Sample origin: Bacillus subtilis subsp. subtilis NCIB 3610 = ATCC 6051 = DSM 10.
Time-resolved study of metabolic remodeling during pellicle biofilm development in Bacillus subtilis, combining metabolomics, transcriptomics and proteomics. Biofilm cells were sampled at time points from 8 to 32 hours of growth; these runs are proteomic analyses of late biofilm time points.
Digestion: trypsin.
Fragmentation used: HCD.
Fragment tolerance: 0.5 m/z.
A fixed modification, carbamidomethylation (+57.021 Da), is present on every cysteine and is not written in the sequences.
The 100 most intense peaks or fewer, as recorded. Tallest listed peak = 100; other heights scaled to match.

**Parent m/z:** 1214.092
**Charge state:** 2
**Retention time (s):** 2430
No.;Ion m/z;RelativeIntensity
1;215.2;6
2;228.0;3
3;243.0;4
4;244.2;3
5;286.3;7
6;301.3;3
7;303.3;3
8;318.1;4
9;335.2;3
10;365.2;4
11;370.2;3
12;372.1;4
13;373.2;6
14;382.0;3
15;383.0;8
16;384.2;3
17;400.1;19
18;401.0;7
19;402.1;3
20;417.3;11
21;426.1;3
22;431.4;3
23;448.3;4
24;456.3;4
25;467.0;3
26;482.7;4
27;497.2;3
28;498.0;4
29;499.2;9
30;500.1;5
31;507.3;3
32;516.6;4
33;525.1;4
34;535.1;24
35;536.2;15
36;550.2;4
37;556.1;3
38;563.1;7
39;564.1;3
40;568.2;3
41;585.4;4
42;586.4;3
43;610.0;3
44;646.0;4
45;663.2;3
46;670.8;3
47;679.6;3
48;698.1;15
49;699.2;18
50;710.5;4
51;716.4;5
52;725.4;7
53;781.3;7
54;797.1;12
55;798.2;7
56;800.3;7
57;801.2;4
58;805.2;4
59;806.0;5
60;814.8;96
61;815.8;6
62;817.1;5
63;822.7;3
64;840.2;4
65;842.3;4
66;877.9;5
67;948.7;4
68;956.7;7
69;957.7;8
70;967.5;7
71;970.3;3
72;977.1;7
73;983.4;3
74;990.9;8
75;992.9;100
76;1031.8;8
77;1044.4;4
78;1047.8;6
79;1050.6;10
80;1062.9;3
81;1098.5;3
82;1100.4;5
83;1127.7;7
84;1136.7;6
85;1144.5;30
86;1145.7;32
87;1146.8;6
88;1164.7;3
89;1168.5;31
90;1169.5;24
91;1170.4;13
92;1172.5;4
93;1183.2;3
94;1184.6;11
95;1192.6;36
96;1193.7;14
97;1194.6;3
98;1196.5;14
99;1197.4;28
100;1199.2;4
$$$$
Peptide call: TINDAVADRPDDLTITMHICR (almost certain, 99%)
Molecular formula: C100H167N31O35S2; Monoisotopic mass: 2426.1682 Da; Share of listed intensity explained: 37%; Bond coverage: 8 of 20; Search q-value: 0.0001; Source protein: Uncharacterized protein YxjH (yxjH, P42319); Location: 231-251; Protein's organism: Bacillus subtilis; Residues whose order the peaks leave open: T1-I2, N3-D4, A5-D8, R9-D11, L13-M17, C20-R21
Fragment annotation:
335.2 y2+
448.3 y3+
585.4 y4+
1144.5 y9+
814.8 y13++
992.9 y17++
215.2 b2+
1168.5 b11+
318.1 y2-NH3+
568.2 y4-NH3+
426.1 b4-H2O+
497.2 b5-H2O+
797.1 b15-H2O++
699.2 y5-NH3+ or b13++
1169.5 b11+ isotope